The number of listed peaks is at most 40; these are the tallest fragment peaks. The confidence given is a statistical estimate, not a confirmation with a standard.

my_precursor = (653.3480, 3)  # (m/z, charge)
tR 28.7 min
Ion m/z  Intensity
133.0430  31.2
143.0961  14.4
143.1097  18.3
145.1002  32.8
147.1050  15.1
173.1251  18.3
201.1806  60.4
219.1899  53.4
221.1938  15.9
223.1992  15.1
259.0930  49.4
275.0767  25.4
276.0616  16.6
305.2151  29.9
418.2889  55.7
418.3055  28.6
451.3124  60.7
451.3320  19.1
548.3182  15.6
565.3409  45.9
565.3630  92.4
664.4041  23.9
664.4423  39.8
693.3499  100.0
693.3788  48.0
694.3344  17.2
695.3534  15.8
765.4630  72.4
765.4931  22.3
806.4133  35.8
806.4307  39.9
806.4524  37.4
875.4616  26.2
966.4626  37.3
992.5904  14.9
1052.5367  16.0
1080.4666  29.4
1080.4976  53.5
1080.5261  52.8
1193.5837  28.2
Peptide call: [iTRAQ8plex]-LC[Carbamidomethyl]DLC[Carbamidomethyl]NITVNK[iTRAQ8plex], firm
Chemical formula: C69[13C]14H144N22[15N]2O25S2 | Mass error: -18.6 ppm | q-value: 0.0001
Fragment matches: Imm-C(cam) 133.0430 | C[Carbamidomethyl]N internal 275.0767 | C[Carbamidomethyl]D internal 276.0616 | b1 418.2889 | y1 451.3124 | y2 565.3630 | y3 664.4423 | b3 693.3499 | y4 765.4630 | b4 806.4307 | b5 966.4626 | y6 992.5904 | b6 1080.5261 | b7 1193.5837

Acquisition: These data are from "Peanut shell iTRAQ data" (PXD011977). The sample under study is from Arachis hypogaea. Sample details: run type: fraction series; material: shell; extract: high-pH reversed-phase peptide fraction; itraq channels: mixed treatment conditions. Digest: trypsin. These spectra were measured on TripleTOF 5600.